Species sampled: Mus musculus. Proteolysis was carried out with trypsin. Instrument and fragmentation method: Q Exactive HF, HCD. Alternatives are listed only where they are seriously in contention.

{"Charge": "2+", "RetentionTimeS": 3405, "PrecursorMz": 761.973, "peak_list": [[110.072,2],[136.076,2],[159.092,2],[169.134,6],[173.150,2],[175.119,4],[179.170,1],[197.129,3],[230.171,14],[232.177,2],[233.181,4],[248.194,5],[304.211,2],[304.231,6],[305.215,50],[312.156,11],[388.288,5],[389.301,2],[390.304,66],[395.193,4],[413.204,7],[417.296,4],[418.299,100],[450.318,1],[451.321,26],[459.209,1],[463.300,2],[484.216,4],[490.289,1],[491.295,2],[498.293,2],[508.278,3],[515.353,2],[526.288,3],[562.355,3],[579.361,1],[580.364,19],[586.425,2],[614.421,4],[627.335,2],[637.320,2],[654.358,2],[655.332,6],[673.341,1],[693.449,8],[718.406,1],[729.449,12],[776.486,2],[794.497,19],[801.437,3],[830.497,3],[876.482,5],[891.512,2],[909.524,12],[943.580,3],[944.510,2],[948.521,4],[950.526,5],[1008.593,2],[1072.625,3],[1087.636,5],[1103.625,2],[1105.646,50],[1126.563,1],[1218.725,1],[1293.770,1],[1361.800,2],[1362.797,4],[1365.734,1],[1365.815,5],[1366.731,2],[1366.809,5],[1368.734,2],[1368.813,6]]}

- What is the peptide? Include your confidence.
  [TMTpro]-IPVDTLEK[TMTpro] 0.99

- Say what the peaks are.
  169.134 [int PV-CO], 197.129 [int PV], 305.215 [whole tag], 312.156 [int PVD], 390.304 [a1], 413.204 [int PVDT], 418.299 [b1], 451.321 [y1], 459.209 [int DTLE], 515.353 [b2], 526.288 [int PVDTL], 562.355 [y2-H2O], 580.364 [y2], 586.425 [a3], 614.421 [b3], 655.332 [int PVDTLE], 693.449 [y3], 729.449 [b4], 776.486 [y4-H2O], 794.497 [y4], 830.497 [b5], 891.512 [y5-H2O], 909.524 [y5], 943.580 [b6], 1008.593 [y6], 1072.625 [b7], 1087.636 [y7-H2O], 1105.646 [y7]